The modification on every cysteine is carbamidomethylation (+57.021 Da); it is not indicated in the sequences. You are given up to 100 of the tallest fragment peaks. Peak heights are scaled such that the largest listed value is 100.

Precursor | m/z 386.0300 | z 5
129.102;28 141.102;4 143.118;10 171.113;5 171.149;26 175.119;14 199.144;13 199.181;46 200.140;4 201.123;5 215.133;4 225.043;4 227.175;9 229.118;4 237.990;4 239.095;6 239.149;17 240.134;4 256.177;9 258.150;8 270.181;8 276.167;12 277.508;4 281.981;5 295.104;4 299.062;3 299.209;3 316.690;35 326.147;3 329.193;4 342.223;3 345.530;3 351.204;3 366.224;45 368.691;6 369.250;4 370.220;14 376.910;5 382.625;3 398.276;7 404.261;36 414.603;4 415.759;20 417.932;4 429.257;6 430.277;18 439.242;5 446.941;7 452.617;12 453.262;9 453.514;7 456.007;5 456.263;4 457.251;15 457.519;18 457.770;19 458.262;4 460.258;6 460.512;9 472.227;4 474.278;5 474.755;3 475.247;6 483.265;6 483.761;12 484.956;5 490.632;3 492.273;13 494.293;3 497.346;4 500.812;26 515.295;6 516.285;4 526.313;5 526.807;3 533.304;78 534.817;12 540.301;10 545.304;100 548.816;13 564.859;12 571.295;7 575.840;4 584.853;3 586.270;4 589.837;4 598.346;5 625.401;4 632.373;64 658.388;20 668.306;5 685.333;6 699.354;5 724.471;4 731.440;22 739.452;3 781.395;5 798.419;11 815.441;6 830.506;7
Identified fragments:
175.12 y1 +R
276.17 y2 +T
404.26 y3 +K
533.30 y4 +E
632.37 y5 +V
316.69 y5^2+
731.44 y6 +V
366.22 y6^2+
830.51 y7 +V
415.76 y7^2+
277.51 y7^3+
500.81 y9^2+ +GI
564.86 y10^2+ +K
376.91 y10^3+
414.60 y11^3+ +L
452.62 y12^3+ +N
490.63 y13^3+ +N
256.18 b2 +VR
370.22 b3 +N
457.25 b4 +S
571.30 b5 +N
685.33 b6 +N
798.42 b7 +L
492.27 b9^2+ +KG
548.82 b10^2+ +I
598.35 b11^2+ +V
515.30 y4-18
258.15 y4-18^2+
239.15 b2-17
439.24 b4-18
668.31 b6-17
781.40 b7-17
483.27 b9-18^2+
483.76 b9-17^2+
540.30 b10-17^2+
589.84 b11-17^2+
342.22 a3
429.26 a4
382.63 precursor-17^5+
143.12 GI-28 internal
171.11 GI internal
171.15 VV-28 internal
199.14 VV internal
201.12 VE-28 internal
229.12 VE internal
270.18 GIV internal
299.21 LKG internal
369.25 GIVV internal
398.28 KGIV internal
458.26 VEKT internal
472.23 RNSN internal
Peptide: VRNSNNLKGIVVVEKTR
Est. probability: 99%
Next best: none found
Calculated monoisotopic mass: 1925.1170 Da
Precursor mass error: -1.8 ppm
Bond coverage: 15 of 16
Protein match: Fanconi anemia core complex-associated protein 24 (FAAP24, Q9BTP7)
Taxon: Homo sapiens

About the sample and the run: Taxonomy: Homo sapiens. Proteins were subjected to digestion with trypsin. Fragmentation type: HCD.